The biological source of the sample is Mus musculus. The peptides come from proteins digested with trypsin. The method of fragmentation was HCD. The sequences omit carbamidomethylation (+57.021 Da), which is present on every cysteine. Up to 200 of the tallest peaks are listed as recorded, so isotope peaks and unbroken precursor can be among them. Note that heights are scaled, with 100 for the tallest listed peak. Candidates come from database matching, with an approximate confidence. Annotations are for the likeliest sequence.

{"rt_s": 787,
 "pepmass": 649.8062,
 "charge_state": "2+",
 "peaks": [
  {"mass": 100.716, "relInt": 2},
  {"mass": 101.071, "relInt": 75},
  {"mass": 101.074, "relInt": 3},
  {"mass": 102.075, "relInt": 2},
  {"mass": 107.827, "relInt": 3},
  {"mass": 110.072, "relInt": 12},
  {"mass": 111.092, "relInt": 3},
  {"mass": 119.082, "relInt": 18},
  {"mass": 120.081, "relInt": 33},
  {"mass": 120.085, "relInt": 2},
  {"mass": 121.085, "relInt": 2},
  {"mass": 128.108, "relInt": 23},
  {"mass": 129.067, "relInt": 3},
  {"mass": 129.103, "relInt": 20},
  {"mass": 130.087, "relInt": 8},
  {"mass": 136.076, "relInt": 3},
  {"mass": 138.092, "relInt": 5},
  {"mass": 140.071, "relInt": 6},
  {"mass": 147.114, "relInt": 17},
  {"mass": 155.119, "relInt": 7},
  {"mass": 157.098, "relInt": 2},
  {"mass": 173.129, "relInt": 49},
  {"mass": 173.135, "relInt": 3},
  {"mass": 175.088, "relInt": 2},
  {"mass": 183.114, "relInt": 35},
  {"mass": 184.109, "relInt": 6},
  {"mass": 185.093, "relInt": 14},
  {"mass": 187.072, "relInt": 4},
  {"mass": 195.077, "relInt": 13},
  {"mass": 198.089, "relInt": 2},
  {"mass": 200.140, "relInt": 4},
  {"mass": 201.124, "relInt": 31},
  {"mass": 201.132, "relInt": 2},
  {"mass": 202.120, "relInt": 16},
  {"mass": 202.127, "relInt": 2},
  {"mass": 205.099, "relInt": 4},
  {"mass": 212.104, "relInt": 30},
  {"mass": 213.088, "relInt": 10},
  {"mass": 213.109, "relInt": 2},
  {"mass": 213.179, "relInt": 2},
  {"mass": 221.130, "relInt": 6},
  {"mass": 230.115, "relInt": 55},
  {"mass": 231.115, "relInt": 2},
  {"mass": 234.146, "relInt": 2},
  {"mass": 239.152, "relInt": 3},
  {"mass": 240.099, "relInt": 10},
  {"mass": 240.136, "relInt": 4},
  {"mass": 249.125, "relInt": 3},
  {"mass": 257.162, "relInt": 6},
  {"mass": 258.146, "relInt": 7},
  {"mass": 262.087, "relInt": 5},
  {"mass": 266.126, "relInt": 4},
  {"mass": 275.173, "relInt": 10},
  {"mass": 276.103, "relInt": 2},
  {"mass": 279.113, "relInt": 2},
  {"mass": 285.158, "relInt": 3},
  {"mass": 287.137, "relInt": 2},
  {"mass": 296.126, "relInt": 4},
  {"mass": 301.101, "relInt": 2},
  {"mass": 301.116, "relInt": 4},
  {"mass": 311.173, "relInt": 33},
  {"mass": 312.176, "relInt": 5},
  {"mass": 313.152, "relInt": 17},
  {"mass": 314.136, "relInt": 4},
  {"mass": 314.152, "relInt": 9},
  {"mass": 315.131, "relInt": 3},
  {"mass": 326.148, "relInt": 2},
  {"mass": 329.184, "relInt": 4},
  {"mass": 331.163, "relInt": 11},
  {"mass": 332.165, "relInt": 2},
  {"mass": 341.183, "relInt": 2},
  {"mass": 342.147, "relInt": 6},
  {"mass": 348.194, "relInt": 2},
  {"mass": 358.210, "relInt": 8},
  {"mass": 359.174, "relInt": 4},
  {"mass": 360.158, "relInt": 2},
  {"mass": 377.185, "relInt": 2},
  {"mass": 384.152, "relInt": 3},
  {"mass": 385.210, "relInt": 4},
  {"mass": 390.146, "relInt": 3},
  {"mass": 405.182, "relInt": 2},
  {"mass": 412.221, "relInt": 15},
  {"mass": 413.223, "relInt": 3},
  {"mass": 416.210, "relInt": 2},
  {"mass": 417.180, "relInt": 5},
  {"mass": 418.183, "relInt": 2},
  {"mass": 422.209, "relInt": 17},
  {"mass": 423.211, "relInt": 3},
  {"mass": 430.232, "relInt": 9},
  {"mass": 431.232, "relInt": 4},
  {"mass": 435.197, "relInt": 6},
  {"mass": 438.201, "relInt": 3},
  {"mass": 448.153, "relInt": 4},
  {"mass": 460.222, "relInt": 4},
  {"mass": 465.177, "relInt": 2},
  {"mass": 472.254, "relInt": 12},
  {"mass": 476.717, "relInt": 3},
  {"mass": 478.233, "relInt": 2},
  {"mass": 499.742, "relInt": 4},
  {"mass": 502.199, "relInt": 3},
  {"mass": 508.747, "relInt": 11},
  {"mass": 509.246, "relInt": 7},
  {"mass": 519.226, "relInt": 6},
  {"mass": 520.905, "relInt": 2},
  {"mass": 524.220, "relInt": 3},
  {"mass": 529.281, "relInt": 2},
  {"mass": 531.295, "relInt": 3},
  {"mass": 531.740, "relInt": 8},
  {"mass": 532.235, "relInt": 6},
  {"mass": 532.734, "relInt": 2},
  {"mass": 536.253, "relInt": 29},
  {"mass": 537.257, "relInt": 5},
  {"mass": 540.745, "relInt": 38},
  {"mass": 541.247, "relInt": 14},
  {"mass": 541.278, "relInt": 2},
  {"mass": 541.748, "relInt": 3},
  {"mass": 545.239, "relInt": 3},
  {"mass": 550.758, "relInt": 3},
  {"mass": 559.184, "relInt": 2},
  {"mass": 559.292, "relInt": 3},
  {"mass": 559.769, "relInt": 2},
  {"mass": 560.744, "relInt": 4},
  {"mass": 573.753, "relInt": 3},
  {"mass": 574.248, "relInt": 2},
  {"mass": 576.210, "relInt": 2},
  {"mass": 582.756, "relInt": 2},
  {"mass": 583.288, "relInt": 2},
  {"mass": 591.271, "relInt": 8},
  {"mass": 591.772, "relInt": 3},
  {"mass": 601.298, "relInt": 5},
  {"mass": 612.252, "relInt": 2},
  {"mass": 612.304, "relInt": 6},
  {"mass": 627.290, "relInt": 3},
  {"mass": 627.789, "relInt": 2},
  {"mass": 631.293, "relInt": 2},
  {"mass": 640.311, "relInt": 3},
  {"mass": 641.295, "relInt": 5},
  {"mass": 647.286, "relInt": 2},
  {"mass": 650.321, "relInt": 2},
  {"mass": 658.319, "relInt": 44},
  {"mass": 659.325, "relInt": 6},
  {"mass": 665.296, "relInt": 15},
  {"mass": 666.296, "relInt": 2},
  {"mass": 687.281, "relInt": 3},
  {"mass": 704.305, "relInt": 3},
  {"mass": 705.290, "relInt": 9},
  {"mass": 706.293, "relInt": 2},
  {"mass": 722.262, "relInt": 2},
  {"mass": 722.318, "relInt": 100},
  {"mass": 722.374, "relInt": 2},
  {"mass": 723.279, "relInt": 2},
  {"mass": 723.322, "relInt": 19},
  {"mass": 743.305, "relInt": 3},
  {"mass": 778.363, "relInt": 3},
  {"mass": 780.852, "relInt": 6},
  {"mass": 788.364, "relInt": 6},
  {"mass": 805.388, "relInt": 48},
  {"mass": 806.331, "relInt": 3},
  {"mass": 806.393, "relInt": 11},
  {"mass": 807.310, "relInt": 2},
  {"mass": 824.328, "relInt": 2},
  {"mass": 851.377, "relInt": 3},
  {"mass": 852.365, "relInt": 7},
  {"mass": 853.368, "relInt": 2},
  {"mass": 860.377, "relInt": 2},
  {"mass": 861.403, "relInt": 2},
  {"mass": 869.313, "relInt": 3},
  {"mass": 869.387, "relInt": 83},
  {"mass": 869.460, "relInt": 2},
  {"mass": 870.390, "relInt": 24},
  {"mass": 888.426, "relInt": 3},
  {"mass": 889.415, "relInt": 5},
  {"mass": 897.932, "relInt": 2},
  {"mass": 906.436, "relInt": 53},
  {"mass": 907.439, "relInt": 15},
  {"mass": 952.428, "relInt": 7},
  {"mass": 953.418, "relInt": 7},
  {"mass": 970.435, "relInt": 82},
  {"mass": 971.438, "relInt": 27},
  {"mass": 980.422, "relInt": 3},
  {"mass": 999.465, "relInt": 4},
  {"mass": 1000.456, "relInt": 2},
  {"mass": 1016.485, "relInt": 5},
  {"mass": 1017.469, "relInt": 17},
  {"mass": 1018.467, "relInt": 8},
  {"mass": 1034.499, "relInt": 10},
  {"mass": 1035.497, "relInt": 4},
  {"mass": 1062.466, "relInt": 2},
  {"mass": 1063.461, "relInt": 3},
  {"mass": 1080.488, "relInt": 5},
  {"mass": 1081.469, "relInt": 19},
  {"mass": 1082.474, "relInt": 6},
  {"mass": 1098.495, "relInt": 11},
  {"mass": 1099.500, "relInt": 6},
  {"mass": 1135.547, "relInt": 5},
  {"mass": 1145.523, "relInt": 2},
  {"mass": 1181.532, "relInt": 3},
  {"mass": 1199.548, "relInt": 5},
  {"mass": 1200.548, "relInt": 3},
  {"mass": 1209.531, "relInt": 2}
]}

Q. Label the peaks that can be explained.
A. 147.114 is y1 | 275.173 is y2 | 422.209 is y3 | 536.253 is y4 | 665.296 is y5 | 722.318 is y6 | 869.387 is y7 | 435.197 is y7^2 | 970.435 is y8 | 1098.495 is y9 | 1199.548 is y10 | 201.124 is b2 | 329.184 is b3 | 430.232 is b4 | 129.103 is y1-H2O | 130.087 is y1-NH3 | 257.162 is y2-H2O | 258.146 is y2-NH3 | 358.210 is y3-CH4SO | 405.182 is y3-NH3 | 472.254 is y4-CH4SO | 519.226 is y4-NH3 | 601.298 is y5-CH4SO | 647.286 is y5-H2O | 658.319 is y6-CH4SO | 704.305 is y6-H2O | 705.290 is y6-NH3 | 805.388 is y7-CH4SO | 851.377 is y7-H2O | 852.365 is y7-NH3 | 906.436 is y8-CH4SO | 952.428 is y8-H2O | 953.418 is y8-NH3 | 476.717 is y8-H2O^2 | 1034.499 is y9-CH4SO | 1080.488 is y9-H2O | 1081.469 is y9-NH3 | 540.745 is y9-H2O^2 | 1135.547 is y10-CH4SO | 1181.532 is y10-H2O | 591.271 is y10-H2O^2 | 183.114 is b2-H2O | 311.173 is b3-H2O | 412.221 is b4-H2O | 559.292 is b5-H2O | 860.377 is b8-NH3 | 173.129 is a2 | 641.295 is parent-NH3^2 | 187.072 is internal GE | 202.120 is internal TQ-CO | 205.099 is internal FG | 212.104 is internal TQ-H2O | 221.130 is internal TF-CO | 230.115 is internal TQ | 231.115 is internal TF-H2O | 249.125 is internal TF | 262.087 is internal NM[Oxidation] | 276.103 is internal M[Oxidation]Q | 301.116 is internal GEN | 313.152 is internal TQT-H2O | 331.163 is internal TQT | 359.174 is internal QTF-H2O | 377.185 is internal QTF | 390.146 is internal NM[Oxidation]Q | 448.153 is internal GENM[Oxidation] | 478.233 is internal TQTF | 101.071 is immonium Q | 120.081 is immonium F | 102.075 is immonium Q 13C | 121.085 is immonium F 13C | 202.127 is b2 13C | 213.109 is internal TQ-H2O 13C | 312.176 is b3-H2O 13C | 332.165 is internal TQT 13C | 413.223 is b4-H2O 13C | 423.211 is y3 13C | 431.232 is b4 13C | 537.257 is y4 13C | 541.247 is y9-H2O^2 13C | 541.748 is y9-H2O^2 13C2 | 591.772 is y10-H2O^2 13C | 659.325 is y6-CH4SO 13C | 666.296 is y5 13C | 706.293 is y6-NH3 13C | 723.322 is y6 13C | 806.393 is y7-CH4SO 13C | 853.368 is y7-NH3 13C | 870.390 is y7 13C | 907.439 is y8-CH4SO 13C | 971.438 is y8 13C | 1035.497 is y9-CH4SO 13C | 1082.474 is y9-NH3 13C | 1099.500 is y9 13C | 1200.548 is y10 13C

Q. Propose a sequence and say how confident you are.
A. VTQTFGENM[Oxidation]QK, confident, 99%